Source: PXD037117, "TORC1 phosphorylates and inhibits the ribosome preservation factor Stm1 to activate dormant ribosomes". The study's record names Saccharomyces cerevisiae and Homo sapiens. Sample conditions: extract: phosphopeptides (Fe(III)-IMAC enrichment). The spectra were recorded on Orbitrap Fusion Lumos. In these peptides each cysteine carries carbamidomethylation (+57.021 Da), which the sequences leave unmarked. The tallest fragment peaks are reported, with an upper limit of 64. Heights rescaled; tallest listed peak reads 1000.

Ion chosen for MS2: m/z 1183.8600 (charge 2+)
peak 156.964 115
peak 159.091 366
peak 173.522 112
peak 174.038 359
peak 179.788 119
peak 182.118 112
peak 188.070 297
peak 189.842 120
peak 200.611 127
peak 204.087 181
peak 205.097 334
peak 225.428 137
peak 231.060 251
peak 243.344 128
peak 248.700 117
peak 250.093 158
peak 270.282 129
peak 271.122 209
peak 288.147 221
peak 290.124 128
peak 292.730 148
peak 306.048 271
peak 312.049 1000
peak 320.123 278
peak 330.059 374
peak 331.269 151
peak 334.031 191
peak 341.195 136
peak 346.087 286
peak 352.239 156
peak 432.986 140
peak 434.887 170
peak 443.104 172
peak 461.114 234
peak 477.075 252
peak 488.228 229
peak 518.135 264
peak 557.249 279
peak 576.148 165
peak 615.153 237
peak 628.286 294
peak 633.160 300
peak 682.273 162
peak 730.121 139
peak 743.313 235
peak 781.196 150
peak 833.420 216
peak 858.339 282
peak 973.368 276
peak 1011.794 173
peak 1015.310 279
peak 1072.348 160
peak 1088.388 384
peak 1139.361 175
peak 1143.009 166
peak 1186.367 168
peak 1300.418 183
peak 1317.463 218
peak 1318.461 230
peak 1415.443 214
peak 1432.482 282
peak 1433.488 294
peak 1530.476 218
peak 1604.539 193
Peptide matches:
1) MRAES(ph)ADDDDNDDGDDDDDW	99%
Intensity explained: 43% | Bonds covered: 8 of 19
Fragment matches: 1088.388 b10-H3PO4, 159.091 imm(W), 205.097 y1, 628.286 b6-H3PO4, 1433.488 b13-H3PO4 M+1, 346.087 internal DDD, 1432.482 b13-H3PO4, 858.339 b8-H3PO4, 557.249 b5-H3PO4, 1015.310 b18-H2O(2+), 320.123 y2, 973.368 b9-H3PO4, 743.313 b7-H3PO4, 461.114 internal DDDD, 1318.461 b12-H3PO4 M+1, 488.228 b4, 288.147 b2, 1530.476 b13, 1317.463 b12-H3PO4, 1415.443 b12, 271.122 b2-NH3, 1604.539 b15-H3PO4, 1300.418 b11, 1186.367 b10